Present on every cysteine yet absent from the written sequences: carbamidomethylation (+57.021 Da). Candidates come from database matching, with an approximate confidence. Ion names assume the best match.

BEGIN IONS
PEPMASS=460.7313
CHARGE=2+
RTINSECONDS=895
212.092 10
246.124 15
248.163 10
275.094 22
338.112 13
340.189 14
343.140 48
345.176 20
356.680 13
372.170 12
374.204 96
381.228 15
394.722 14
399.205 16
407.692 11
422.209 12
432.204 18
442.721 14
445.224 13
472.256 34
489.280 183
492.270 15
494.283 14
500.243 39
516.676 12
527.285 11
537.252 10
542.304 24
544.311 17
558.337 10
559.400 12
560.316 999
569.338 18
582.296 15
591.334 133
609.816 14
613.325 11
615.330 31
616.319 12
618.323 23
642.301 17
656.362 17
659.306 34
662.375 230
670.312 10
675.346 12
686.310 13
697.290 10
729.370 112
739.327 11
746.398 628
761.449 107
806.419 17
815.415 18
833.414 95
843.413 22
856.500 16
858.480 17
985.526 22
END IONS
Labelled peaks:
489.280	y4
560.316	y5 +A
746.398	y6 +W
833.414	y7 +S
659.306	b6
472.256	y4-NH3
542.304	y5-H2O
729.370	y6-NH3
815.415	y7-H2O
343.140	b3-H2O
642.301	b6-NH3
372.170	internal WAN
Putative IDs: {"SSWANLSR": "almost certain"}
Molecular formula: C39H61N13O13
Bond coverage: 5 of 7
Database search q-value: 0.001
Measured neutral mass: 919.448 Da

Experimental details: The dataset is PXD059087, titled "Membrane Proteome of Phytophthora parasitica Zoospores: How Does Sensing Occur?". The sample derives from Phytophthora nicotianae. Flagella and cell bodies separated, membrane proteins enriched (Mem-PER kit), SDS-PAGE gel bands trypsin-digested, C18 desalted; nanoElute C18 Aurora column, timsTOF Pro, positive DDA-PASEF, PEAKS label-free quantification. Conditions of this sample: material: zoospore cell body membrane fraction; time: zoospore stage; medium: V8 liquid medium, then 2% water agar for 7 days, zoospores released in water; extract: membrane-enriched (Mem-PER), SDS-PAGE gel band in-gel tryptic digest. The enzyme used for digestion was trypsin. Data acquired on timsTOF Pro.